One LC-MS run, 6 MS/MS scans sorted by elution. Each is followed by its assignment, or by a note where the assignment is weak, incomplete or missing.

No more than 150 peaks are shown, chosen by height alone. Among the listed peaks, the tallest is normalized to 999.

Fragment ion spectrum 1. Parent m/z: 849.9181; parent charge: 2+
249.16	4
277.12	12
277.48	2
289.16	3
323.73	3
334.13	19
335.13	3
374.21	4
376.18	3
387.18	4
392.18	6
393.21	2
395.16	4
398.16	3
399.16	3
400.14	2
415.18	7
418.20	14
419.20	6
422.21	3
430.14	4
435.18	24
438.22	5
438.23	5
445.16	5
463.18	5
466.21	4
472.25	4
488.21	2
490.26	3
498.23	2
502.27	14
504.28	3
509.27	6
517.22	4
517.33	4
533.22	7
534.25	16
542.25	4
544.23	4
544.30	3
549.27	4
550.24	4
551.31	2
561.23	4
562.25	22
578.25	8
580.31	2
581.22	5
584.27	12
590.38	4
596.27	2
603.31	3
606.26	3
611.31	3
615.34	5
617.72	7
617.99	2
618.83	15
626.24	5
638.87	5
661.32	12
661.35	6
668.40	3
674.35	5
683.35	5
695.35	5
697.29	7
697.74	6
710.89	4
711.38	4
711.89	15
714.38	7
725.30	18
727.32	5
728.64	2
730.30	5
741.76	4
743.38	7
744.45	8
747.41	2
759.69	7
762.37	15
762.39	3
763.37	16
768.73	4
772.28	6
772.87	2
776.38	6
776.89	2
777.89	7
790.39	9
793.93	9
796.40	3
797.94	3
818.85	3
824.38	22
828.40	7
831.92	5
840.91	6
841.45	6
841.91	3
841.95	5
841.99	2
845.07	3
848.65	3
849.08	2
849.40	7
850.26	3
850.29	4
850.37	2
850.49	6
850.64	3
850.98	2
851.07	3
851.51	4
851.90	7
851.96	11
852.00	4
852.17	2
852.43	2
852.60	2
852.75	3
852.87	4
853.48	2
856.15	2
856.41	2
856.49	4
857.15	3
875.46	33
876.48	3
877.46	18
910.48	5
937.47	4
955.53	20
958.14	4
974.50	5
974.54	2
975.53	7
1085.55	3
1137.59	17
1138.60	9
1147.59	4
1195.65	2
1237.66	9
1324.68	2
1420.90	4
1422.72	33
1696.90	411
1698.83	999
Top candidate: FEGEVYVLTKDEGGR [fairly confident, 90%]
Matched peaks: 289.16 y3 +GGR, 418.20 y4 +E, 533.22 y5 +D, 661.32 y6 +K, 762.37 y7 +T, 875.46 y8 +L, 438.23 y8++, 974.50 y9 +V, 1137.59 y10 +Y, 618.83 y11++ +V, 683.35 y12++ +E, 1422.72 y13 +G, 776.38 y14++ +E, 277.12 b2 +FE, 334.13 b3 +G, 463.18 b4 +E, 562.25 b5 +V, 725.30 b6 +Y, 824.38 b7 +V, 937.47 b8 +L, 674.35 y12-H2O++, 445.16 b4-H2O, 544.23 b5-H2O, 435.18 a4, 534.25 a5, 840.91 precursor-H2O++, 1698.83 precursor, 776.89 y14++ isotope, 1138.60 y10 isotope

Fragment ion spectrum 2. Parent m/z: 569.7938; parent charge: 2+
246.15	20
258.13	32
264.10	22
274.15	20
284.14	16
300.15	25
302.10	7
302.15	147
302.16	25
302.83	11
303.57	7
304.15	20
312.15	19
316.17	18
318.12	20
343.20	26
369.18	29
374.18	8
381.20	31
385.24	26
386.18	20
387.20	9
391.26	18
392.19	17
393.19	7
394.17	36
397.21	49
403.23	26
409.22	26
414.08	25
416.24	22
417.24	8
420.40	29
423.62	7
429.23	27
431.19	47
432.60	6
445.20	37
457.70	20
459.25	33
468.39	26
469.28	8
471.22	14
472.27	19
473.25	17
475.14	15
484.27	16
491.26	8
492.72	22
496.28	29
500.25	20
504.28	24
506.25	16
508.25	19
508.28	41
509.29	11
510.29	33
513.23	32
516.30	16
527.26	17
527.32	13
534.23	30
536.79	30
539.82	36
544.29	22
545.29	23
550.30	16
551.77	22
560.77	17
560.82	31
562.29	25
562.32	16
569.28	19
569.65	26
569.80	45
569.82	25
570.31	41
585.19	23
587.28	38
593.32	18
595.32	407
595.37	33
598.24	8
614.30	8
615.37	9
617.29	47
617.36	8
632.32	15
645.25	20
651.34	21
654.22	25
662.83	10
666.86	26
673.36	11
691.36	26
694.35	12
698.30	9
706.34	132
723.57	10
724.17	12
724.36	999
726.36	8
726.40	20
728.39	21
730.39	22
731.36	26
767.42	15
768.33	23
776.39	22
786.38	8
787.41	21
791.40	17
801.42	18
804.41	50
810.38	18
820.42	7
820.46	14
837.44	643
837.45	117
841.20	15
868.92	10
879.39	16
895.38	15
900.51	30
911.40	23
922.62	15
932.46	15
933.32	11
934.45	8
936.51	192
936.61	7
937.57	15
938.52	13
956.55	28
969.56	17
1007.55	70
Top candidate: MAVIESVYAR [confident, 99%]
Matched peaks: 246.15 y2 +AR, 409.22 y3 +Y, 508.28 y4 +V, 595.32 y5 +S, 724.36 y6 +E, 837.45 y7 +I, 936.51 y8 +V, 1007.55 y9 +A, 504.28 y9++, 302.15 b3 +MAV, 730.39 b7, 392.19 y3-NH3, 491.26 y4-NH3, 706.34 y6-H2O, 820.42 y7-NH3, 284.14 b3-H2O, 274.15 a3, 509.29 y4 isotope

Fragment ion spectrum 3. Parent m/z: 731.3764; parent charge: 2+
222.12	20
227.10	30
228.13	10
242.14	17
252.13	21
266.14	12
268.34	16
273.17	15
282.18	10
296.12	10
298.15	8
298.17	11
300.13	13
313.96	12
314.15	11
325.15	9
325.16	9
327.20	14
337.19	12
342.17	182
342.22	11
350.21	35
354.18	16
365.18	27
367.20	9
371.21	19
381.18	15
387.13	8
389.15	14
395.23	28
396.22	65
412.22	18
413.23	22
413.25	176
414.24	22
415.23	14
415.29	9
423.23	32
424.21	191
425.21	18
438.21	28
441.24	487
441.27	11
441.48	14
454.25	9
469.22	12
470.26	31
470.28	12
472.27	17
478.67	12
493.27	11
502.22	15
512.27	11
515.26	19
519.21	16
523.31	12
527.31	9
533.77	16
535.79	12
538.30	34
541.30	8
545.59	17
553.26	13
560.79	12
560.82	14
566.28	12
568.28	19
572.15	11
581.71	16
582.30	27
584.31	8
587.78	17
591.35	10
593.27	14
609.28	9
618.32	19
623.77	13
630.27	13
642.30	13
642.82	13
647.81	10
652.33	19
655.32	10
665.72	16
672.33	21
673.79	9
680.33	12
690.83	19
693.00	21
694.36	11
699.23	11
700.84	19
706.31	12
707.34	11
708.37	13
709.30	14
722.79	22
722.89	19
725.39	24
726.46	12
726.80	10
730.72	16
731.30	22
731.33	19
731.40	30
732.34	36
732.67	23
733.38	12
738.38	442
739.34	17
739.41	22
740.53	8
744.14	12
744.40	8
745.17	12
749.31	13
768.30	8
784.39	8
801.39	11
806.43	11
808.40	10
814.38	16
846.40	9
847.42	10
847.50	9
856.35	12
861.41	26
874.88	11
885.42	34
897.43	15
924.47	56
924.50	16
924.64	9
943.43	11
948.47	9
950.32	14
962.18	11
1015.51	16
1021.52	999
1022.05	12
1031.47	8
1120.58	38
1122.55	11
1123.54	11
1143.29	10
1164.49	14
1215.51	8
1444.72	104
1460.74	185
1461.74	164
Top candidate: GVANVPWPGNPTPR [fairly confident, 90%]
Matched peaks: 470.26 y4, 584.31 y5 +N, 738.38 y7 +PG, 924.47 y8 +W, 1021.52 y9 +P, 1120.58 y10 +V, 560.79 y10++, 228.13 b3 +GVA, 342.17 b4 +N, 441.24 b5 +V, 538.30 b6 +P, 694.36 y13-NH3++, 325.15 b4-NH3, 423.23 b5-H2O, 424.21 b5-NH3, 707.34 b7-NH3, 861.41 b9-NH3, 413.25 a5, 1461.74 precursor, 438.21 int. PWPG

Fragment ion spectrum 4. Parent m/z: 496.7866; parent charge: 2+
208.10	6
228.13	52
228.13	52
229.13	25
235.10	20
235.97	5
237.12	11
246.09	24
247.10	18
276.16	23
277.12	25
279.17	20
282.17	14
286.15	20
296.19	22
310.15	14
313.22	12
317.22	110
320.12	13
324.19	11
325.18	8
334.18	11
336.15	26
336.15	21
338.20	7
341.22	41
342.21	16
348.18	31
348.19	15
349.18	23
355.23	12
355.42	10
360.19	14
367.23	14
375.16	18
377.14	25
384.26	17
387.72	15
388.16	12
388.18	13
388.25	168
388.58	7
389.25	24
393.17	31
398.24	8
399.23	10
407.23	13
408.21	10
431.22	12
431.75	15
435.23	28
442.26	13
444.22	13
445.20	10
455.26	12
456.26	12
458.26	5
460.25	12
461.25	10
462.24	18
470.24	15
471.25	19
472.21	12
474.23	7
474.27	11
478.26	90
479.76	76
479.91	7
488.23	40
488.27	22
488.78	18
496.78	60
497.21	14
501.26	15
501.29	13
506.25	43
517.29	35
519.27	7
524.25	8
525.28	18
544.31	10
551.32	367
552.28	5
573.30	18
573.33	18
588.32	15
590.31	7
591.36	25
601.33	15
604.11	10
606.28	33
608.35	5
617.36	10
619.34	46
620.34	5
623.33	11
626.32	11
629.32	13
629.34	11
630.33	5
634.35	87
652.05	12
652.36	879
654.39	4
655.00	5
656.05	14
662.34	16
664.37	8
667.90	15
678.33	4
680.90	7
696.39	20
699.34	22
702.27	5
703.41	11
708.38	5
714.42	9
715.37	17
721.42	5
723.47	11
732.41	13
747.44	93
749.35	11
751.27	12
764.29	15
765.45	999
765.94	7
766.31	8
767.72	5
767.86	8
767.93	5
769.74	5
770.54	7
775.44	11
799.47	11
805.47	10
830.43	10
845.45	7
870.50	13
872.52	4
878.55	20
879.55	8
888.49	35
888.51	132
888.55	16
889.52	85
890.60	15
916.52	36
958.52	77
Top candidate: NLLTYAGLK [leaning, 65%]; or NILTYAGLK [doubtful, 35%]
Leucine and isoleucine cannot be told apart here.
Matched peaks (first sequence): 317.22 y3 +GLK, 388.25 y4 +A, 551.32 y5 +Y, 276.16 y5++, 652.36 y6 +T, 765.45 y7 +L, 228.13 b2 +NL, 341.22 b3 +L, 442.26 b4 +T, 634.35 y6-H2O, 747.44 y7-H2O, 324.19 b3-NH3, 715.37 b7-H2O, 313.22 a3, 488.27 precursor-NH3++, 336.15 int. TYA, 393.17 int. TYAG

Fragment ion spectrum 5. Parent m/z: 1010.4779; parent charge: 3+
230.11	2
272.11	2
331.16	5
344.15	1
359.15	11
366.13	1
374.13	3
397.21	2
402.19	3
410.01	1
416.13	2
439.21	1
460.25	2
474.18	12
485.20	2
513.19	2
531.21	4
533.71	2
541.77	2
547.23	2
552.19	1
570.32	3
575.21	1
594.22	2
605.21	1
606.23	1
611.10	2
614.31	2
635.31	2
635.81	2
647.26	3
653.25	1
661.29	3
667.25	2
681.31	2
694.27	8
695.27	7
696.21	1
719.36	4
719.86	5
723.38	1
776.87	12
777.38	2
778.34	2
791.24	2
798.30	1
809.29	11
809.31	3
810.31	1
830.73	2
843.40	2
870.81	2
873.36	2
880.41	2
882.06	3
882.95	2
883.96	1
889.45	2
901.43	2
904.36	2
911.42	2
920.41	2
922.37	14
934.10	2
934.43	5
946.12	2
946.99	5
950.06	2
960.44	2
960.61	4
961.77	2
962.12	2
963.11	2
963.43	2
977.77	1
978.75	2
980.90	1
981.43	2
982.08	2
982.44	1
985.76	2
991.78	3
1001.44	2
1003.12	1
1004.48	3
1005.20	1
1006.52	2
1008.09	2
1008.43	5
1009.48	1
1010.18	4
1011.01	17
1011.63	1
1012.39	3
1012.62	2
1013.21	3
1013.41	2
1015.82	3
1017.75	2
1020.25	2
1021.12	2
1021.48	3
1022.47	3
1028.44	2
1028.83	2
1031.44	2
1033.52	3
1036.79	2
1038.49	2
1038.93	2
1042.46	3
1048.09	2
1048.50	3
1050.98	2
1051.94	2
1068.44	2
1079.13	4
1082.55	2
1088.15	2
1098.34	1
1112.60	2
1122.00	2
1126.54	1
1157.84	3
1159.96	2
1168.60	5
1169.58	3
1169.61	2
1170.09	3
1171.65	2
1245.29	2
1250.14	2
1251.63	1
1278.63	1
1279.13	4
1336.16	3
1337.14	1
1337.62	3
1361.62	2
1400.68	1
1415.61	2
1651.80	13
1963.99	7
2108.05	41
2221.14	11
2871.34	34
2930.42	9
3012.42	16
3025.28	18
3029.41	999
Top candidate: SAAEDGYDISGAQIVDPATSEKTQGYIDK [fairly confident, 90%]
Matched peaks: 635.31 y11++, 719.36 y13++ +PA, 776.87 y14++ +D, 1651.80 y15 +V, 882.95 y16++ +I, 946.99 y17++ +Q, 1963.99 y18 +A, 2108.05 y20 +SG, 2221.14 y21 +I, 1278.63 y24++ +GYD, 934.10 y26+++ +ED, 2871.34 y27 +A, 230.11 b3 +SAA, 359.15 b4 +E, 474.18 b5 +D, 531.21 b6 +G, 694.27 b7 +Y, 809.29 b8 +D, 922.37 b9 +I, 1251.63 y11-H2O, 513.19 b6-H2O, 904.36 b9-H2O, 331.16 a4, 1004.48 precursor-H2O+++, 3029.41 precursor, 695.27 b7 isotope, 719.86 y13++ isotope, 777.38 y14++ isotope, 934.43 y26+++ isotope

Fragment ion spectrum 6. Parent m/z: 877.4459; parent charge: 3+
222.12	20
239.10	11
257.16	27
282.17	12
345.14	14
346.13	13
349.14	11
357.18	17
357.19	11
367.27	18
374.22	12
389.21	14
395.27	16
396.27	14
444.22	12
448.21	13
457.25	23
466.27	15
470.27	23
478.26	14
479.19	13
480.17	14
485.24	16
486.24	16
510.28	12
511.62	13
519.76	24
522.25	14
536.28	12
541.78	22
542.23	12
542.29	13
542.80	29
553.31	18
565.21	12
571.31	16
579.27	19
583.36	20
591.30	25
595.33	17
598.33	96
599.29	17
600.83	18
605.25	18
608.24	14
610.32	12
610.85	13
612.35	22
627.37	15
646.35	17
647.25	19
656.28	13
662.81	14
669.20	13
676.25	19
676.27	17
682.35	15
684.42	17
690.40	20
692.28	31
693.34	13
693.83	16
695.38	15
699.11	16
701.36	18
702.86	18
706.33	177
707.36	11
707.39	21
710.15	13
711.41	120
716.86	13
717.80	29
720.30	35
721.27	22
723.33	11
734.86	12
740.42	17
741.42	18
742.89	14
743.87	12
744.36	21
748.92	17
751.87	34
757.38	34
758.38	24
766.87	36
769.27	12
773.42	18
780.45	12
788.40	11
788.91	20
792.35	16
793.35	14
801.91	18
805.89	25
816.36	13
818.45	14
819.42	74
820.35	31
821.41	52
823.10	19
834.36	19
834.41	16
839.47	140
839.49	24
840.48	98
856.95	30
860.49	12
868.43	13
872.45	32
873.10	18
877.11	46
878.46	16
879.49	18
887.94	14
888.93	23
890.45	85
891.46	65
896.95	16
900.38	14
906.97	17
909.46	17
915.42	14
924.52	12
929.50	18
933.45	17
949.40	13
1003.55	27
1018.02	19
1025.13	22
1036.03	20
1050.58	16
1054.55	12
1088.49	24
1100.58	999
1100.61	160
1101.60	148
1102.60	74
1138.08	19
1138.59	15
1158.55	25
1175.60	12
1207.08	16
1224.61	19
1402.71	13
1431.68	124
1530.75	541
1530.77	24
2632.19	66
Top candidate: WAVQLLQSEFDNVPLALDTTNQK [confident, 98%]
Matched peaks: 389.21 y3 +NQK, 591.30 y5 +TT, 706.33 y6 +D, 819.42 y7 +L, 890.45 y8 +A, 1003.55 y9 +L, 1100.58 y10 +P, 788.40 y14++, 357.19 b3 +WAV, 485.24 b4 +Q, 598.33 b5 +L, 711.41 b6 +L, 839.47 b7 +Q, 1431.68 b12, 1530.75 b13 +V, 872.45 y8-H2O, 541.78 y10-H2O++, 887.94 y16-NH3++, 909.46 b8-NH3, 457.25 a4, 345.14 int. QSE, 395.27 int. PLAL, 542.29 y10-H2O++ isotope, 840.48 b7 isotope, 891.46 y8 isotope

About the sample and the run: Proteins were proteolysed with trypsin.